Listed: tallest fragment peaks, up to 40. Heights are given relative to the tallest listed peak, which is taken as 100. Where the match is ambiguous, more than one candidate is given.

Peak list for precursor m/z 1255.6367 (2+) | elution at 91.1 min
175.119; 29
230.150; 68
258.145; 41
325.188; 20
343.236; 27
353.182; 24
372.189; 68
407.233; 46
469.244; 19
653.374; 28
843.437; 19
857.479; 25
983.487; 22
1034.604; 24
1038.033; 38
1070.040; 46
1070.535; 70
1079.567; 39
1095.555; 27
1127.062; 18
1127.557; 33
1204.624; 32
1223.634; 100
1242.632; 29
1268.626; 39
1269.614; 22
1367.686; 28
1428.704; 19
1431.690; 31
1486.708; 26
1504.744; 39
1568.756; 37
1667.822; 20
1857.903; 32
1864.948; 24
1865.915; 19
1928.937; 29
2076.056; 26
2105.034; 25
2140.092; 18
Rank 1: [+57.0215]-SINPLGGFVHYGEVTNDFVM[+15.9949]LK
Certainty: very low
Precursor neutral mass: 2509.259 Da
Peak labels: 230.150 a2 | 258.145 b2 | 325.188 INP internal | 343.236 y3-CH4SO | 372.189 b3 | 407.233 y3 | 469.244 b4 | 653.374 y5 | 843.437 b8 | 983.487 y8 | 1038.033 y19-CH4SO(2+) | 1070.040 y19(2+) | 1070.535 y19(2+) iso1 | 1079.567 b10 | 1127.062 y20(2+) | 1127.557 y20(2+) iso1 | 1204.624 y11-CH4SO | 1223.634 parent-CH4SO(2+) | 1242.632 b11 | 1268.626 y11 | 1367.686 y12-CH4SO | 1428.704 b13 | 1431.690 y12 | 1504.744 y13-CH4SO | 1568.756 y13 | 1667.822 y14 | 1857.903 b17 | 1928.937 y17

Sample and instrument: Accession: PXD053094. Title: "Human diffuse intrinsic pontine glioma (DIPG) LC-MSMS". The origin of the sample is Homo sapiens. The sample: material: anti-Flag immunoprecipitate from whole-cell lysate; extract: Flag affinity pull-down, SDS-PAGE gel bands. Proteins were proteolysed with trypsin. Fragment spectra were generated by HCD and measured on Q Exactive HF.